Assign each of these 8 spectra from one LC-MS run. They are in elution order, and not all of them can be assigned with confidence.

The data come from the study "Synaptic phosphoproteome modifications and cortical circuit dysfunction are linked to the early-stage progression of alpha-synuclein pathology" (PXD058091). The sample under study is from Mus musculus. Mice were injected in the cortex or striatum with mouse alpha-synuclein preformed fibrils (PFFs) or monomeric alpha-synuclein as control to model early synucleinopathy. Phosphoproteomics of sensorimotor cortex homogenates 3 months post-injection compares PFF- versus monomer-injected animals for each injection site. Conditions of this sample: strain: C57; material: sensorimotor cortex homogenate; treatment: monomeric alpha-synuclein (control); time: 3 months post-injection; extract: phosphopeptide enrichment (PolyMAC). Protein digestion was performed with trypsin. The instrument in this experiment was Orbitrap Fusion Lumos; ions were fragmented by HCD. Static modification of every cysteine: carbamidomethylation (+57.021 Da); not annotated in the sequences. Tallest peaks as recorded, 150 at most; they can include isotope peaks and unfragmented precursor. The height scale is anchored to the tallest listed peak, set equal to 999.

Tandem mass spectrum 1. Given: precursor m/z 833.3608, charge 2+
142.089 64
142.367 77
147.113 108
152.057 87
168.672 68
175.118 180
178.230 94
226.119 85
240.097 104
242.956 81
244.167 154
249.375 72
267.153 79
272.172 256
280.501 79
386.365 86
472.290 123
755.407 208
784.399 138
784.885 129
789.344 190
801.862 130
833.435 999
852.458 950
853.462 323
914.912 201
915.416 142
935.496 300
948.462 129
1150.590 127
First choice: SNDTSQT[+79.9663]PPGETVPR, probability 0.95
Peaks accounted for: y1 (175.12) | y2 (272.17) | y4 (472.29) | y7 (755.41) | y8 (852.46) | y8 13C (853.46) | y9-H3PO4 (935.50) | y11-H3PO4 (1150.59)

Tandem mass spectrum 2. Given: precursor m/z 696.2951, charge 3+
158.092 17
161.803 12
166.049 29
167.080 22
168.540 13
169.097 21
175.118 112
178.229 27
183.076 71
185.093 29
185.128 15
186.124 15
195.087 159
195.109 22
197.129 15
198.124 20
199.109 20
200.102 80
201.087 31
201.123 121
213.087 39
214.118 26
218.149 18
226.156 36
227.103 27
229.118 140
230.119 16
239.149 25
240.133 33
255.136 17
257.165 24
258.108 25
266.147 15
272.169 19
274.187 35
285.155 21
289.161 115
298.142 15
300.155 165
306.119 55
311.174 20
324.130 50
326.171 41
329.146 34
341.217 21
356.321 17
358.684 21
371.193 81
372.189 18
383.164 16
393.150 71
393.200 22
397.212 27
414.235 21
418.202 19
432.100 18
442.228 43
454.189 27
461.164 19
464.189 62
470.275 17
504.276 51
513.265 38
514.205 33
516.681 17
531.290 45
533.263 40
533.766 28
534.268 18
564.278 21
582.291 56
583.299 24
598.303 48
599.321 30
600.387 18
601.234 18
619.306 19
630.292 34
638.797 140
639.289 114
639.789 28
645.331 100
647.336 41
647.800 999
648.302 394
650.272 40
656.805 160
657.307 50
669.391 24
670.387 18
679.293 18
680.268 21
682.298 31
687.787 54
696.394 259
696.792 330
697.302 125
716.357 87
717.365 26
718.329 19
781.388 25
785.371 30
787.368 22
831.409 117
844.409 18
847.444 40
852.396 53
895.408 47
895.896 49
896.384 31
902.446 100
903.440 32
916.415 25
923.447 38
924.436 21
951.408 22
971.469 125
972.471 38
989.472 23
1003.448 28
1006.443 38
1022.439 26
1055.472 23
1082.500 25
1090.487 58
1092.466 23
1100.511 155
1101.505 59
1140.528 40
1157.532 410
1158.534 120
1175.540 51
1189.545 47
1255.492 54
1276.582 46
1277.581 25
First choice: AQSSAMHSVSSMS[+79.9663]PDTEVR, probability 0.95
Peaks accounted for: y1-NH3 (158.09) | y1 (175.12) | b2-NH3 (183.08) | b2 (200.10) | y2-NH3 (257.17) | y2 (274.19) | y6(2+) (358.68) | y4 (504.28) | y5 (619.31) | y12-H3PO4(2+) (638.80) | y12(2+) (687.79) | y6 (716.36) | y6 13C (717.37) | y7-H3PO4 (785.37) | y17-H3PO4(2+) (895.41) | y8-H3PO4 (916.42) | y9-H3PO4 (1003.45) | b11-H2O (1055.47) | y10-H3PO4 (1090.49) | y11-H3PO4 (1189.55) | y12-H3PO4 (1276.58) | y12-H3PO4 13C (1277.58)

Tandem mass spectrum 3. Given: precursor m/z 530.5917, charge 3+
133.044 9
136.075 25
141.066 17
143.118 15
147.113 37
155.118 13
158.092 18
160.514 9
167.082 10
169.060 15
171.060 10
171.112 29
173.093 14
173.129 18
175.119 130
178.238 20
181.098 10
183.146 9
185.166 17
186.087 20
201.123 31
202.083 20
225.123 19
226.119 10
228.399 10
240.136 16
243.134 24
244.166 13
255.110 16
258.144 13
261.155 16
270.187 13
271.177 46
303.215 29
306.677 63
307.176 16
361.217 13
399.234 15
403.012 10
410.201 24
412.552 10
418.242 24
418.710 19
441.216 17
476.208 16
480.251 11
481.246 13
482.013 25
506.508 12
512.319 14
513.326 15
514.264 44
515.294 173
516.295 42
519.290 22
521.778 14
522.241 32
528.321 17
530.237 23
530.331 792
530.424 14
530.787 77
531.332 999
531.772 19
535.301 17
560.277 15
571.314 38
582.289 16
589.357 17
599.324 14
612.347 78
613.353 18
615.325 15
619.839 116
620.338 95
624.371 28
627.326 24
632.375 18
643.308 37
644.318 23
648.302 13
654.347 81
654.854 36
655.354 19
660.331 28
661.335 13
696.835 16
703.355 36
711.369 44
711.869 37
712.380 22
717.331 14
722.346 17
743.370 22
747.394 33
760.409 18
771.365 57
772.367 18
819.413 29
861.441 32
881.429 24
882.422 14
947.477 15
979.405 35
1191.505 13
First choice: RLEDEQPPTLS[+79.9663]PK, probability 0.95
Peaks accounted for: y1 (147.11) | y2 (244.17) | b2 (270.19) | y7-H3PO4(2+) (361.22) | b3 (399.23) | y7(2+) (410.20) | b4 (514.26) | y6-H3PO4 (624.37) | b5 (643.31) | b5 13C (644.32) | y12(2+) (717.33) | y6 (722.35) | a6 (743.37) | b6 (771.37) | b6 13C (772.37) | y7 (819.41) | y8 (947.48) | y10 (1191.51)

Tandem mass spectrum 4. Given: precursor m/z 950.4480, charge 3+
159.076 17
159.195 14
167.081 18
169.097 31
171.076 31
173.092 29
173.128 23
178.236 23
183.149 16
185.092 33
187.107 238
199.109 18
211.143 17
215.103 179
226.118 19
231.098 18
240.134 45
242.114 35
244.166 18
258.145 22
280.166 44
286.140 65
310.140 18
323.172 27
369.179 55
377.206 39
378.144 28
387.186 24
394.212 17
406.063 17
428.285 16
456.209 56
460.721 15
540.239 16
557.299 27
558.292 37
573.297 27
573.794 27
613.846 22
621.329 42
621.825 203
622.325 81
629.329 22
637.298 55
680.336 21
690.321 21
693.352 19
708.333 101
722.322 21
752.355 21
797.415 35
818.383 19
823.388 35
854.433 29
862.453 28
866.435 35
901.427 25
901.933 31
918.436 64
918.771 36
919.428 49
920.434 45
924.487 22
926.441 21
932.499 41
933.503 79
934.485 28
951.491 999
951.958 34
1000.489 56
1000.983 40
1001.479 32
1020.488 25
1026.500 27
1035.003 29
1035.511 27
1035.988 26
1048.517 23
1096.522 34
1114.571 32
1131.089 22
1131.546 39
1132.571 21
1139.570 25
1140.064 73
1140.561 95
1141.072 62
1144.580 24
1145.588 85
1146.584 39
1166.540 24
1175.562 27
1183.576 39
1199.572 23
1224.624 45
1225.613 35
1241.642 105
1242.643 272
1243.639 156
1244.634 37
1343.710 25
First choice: DVATSPIS[+79.9663]PTENNTTPPDALTRNTEK, probability 0.55; DVATSPISPTENNTT[+79.9663]PPDALTRNTEK, probability 0.15; DVATS[+79.9663]PISPTENNTTPPDALTRNTEK, probability 0.05; DVATSPISPT[+79.9663]ENNTTPPDALTRNTEK, probability 0.05; something else, probability 0.20
Peaks accounted for (best match): a2 (187.11) | b2 (215.10) | a3 (258.15) | b3 (286.14) | internal PPD (310.14) | b4-H2O (369.18) | y3 (377.21) | internal PIS[+79.9663] (378.14) | b4 (387.19) | b5-H2O (456.21) | y11(2+) (621.33) | y5-H2O (629.33) | y8 (932.50) | y21-H3PO4(2+) (1139.57) | y10 (1144.58) | y11-NH3 (1224.62) | y11 (1241.64)

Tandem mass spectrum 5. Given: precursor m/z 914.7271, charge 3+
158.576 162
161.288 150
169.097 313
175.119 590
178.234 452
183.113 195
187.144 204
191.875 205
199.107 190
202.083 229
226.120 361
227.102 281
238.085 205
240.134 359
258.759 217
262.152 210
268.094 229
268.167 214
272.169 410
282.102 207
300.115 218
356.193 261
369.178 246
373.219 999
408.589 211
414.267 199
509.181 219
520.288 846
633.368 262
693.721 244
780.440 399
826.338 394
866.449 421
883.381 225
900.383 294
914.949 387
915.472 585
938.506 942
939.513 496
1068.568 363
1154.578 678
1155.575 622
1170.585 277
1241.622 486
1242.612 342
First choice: QGSRES[+79.9663]TDGSTNSNSSEGTFIFPTR, probability 0.25; QGS[+79.9663]RESTDGSTNSNSSEGTFIFPTR, probability 0.25; QGSREST[+79.9663]DGSTNSNSSEGTFIFPTR, probability 0.10; QGSRESTDGS[+79.9663]TNSNSSEGTFIFPTR, probability 0.10; something else, probability 0.30
Peaks accounted for (best match): y1 (175.12) | internal PT (199.11) | internal NS (202.08) | y3-NH3 (356.19) | y3 (373.22) | y4 (520.29) | y5 (633.37) | y6 (780.44) | b9-H3PO4 (900.38) | y8 (938.51) | y8 13C (939.51) | y10 (1154.58) | y10 13C (1155.58) | y11 (1241.62)

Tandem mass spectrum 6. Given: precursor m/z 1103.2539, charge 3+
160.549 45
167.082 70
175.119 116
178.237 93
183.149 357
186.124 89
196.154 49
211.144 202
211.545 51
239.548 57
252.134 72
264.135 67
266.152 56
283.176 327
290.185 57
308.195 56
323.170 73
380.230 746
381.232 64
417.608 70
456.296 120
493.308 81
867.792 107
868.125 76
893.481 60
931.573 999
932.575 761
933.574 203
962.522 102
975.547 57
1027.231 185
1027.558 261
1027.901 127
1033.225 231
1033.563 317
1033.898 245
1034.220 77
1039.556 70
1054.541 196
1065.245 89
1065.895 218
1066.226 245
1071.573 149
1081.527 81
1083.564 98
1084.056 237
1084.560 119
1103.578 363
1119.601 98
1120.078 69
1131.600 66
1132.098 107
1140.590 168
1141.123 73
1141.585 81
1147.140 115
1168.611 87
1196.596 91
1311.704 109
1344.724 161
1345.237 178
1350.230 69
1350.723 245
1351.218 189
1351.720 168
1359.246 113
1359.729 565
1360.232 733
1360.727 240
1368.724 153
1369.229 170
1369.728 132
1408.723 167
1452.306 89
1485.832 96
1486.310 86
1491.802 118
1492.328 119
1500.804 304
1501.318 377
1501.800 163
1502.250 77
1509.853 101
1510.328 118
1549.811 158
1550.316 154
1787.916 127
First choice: LPPGKPGVGDVSRPFSPPIHSSS[+79.9663]PPPIAPLAR, probability 0.50; LPPGKPGVGDVSRPFSPPIHS[+79.9663]SSPPPIAPLAR, probability 0.25; LPPGKPGVGDVSRPFSPPIHSS[+79.9663]SPPPIAPLAR, probability 0.15
Peaks accounted for (best match): y1 (175.12) | a2 (183.15) | b2 (211.14) | internal PPG (252.13) | internal PGK (283.18) | b3-H2O (290.19) | b3 (308.20) | internal PPGK (380.23) | internal PPGK 13C (381.23) | y4 (456.30) | b5 (493.31) | b18(2+) (893.48) | y9 (931.57) | y9 13C (932.58) | y9 13C2 (933.57) | y19-H3PO4(2+) (975.55) | y10-NH3 (1081.53) | y13-H3PO4 (1311.70) | y27-H3PO4(2+) (1359.25) | y29(2+) (1500.80) | y29(2+) 13C (1501.32)

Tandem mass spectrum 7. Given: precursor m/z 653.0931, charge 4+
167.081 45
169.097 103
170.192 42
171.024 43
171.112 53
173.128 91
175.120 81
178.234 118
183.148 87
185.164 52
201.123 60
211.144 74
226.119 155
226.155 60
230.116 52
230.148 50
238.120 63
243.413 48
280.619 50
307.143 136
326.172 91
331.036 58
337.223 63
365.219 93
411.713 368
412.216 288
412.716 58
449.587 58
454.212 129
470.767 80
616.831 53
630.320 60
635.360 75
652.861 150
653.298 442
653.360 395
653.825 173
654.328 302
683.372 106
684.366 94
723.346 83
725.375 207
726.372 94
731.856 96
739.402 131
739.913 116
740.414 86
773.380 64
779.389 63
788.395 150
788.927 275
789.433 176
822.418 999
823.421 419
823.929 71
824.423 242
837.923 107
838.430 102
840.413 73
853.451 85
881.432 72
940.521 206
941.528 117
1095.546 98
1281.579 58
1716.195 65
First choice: STKPSLS[+79.9663]PGKPQSSLVIPASLFCK, probability 0.60; STKPS[+79.9663]LSPGKPQSSLVIPASLFCK, probability 0.15; S[+79.9663]TKPSLSPGKPQSSLVIPASLFCK, probability 0.05; STKPSLSPGKPQS[+79.9663]SLVIPASLFCK, probability 0.05; something else, probability 0.15
Peaks accounted for (best match): internal PA (169.10) | internal SL-CO (173.13) | internal IP-CO (183.15) | internal SL (201.12) | internal IP (211.14) | internal PQ (226.12) | internal KP (226.16) | internal TK (230.15) | y2 (307.14) | y7(2+) (411.71) | y7(2+) 13C (412.22) | y7(2+) 13C2 (412.72) | y3 (454.21) | b7-H3PO4 (683.37) | b14(2+) (731.86) | b15-H3PO4(2+) (739.40) | b15-H2O(2+) (779.39) | b15(2+) (788.40) | y7 (822.42) | y7 13C (823.42) | y7 13C2 (824.42) | b16(2+) (837.92) | b16(2+) 13C (838.43)

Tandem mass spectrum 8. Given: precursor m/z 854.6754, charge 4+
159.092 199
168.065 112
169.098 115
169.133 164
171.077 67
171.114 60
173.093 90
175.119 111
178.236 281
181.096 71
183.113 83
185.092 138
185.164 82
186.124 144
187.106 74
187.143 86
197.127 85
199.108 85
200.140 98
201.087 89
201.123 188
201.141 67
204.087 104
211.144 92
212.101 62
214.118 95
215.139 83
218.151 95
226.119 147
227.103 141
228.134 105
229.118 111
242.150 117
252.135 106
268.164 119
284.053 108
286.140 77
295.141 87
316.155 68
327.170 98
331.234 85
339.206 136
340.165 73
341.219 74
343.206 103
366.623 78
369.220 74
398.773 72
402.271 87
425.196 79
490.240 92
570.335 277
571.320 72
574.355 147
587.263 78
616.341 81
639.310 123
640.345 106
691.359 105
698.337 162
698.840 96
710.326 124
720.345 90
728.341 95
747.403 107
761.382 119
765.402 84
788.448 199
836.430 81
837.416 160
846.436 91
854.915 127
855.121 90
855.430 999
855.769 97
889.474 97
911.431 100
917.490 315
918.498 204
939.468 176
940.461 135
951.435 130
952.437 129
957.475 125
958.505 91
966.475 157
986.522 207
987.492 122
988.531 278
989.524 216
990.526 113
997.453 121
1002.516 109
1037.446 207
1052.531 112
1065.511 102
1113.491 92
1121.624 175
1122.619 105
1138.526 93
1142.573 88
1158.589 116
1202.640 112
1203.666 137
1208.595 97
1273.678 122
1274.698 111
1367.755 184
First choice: RLSNVSSS[+79.9663]GSINLLES[+79.9663]PQLATLAEDVTAALAK, probability 0.25; RLSNVSS[+79.9663]SGSINLLES[+79.9663]PQLATLAEDVTAALAK, probability 0.20; RLSNVS[+79.9663]SSGSINLLES[+79.9663]PQLATLAEDVTAALAK, probability 0.20; RLSNVSSSGS[+79.9663]INLLES[+79.9663]PQLATLAEDVTAALAK, probability 0.05; something else, probability 0.30
Peaks accounted for (best match): y2-H2O (200.14) | y2-NH3 (201.12) | y2 (218.15) | y3 (331.23) | internal INL (341.22) | y4 (402.27) | b5 (570.34) | y6 (574.36) | b6-NH3 (640.35) | b13(2+) (698.34) | b13(2+) 13C (698.84) | y8 (788.45) | y9 (917.49) | y9 13C (918.50) | b17(2+) (951.44) | b10-H3PO4 (957.48) | b18-H3PO4(2+) (966.48) | y10 (988.53) | y19-NH3(2+) (1002.52) | b10-H2O (1037.45) | y12 (1202.64) | y13 (1273.68)